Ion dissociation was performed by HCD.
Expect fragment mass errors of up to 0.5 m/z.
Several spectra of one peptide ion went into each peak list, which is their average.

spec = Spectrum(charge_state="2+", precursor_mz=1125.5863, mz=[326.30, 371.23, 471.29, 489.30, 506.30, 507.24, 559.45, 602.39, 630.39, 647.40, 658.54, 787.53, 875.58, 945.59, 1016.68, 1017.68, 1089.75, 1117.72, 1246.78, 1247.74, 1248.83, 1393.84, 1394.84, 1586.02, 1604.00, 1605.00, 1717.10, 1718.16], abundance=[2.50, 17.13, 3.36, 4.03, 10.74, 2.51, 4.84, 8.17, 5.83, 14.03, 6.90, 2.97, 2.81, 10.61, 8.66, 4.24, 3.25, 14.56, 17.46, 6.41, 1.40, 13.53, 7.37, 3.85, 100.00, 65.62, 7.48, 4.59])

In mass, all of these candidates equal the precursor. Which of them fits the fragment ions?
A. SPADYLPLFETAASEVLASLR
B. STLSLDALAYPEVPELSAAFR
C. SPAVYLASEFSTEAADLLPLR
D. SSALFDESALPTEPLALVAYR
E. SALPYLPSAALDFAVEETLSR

Select A (SPADYLPLFETAASEVLASLR). Matched b and y fragment ions: 12 for A, 1 for B, 0 for C, 1 for D and 0 for E.

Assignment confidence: 99%
Marked peaks:
mz,ion
371.23,b4
506.30,a5
559.45,y5
630.39,b6-NH3
647.40,b6
658.54,y6
787.53,y7
945.59,y9
1016.68,y10
1017.68,y10 isotope
1117.72,y11
1246.78,y12
1247.74,y12 isotope
1393.84,y13
1394.84,y13 isotope
1586.02,y15-H2O
1604.00,y15
1605.00,y15 isotope
1717.10,y16
1718.16,y16 isotope